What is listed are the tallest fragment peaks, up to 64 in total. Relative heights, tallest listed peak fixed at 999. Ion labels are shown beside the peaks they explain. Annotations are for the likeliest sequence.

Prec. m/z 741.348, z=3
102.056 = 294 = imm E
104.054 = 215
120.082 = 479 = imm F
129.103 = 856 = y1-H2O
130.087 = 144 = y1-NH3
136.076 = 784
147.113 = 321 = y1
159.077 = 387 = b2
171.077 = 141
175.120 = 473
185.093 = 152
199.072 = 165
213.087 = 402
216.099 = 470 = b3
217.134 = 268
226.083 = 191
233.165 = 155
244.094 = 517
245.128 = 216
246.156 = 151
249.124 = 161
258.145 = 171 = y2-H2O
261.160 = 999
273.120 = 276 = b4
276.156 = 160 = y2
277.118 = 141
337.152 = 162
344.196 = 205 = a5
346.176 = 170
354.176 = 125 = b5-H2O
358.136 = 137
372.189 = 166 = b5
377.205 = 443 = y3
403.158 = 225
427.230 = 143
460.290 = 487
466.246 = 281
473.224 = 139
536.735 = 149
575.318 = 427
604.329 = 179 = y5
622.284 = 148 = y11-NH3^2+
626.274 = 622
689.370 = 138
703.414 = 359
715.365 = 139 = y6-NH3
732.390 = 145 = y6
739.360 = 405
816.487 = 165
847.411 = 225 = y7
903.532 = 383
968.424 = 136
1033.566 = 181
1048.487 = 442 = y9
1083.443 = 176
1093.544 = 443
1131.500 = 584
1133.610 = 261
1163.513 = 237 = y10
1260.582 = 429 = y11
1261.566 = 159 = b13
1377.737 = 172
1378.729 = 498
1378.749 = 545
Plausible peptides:
1) SAGGVEFLSNPDSNDQNLTEK (confidence 0.99)
PTMs: none
Calculated monoisotopic mass: 2221.0135 Da
Backbone bonds with an ion: 14 of 20
Source protein: Membrane protein insertase YidC (yidC, A0A0B7GU02)
Protein positions: 65-85
Observed mass: 2221.022 Da
Probably mixed in: NENKNELPFTESLKDTIAR (3+, m/z 740.38): y1 (175.12); b2 (244.09); y2 (246.16); b3 (358.14); y4 (460.29); y5 (575.32); y6 (703.41); y8 (903.53); y12 (1377.74)

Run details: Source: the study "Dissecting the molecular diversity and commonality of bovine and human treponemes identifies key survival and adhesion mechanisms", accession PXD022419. Sample conditions: material: cell pellet. Cleavage enzyme: trypsin. Mass spectrometer: Q Exactive.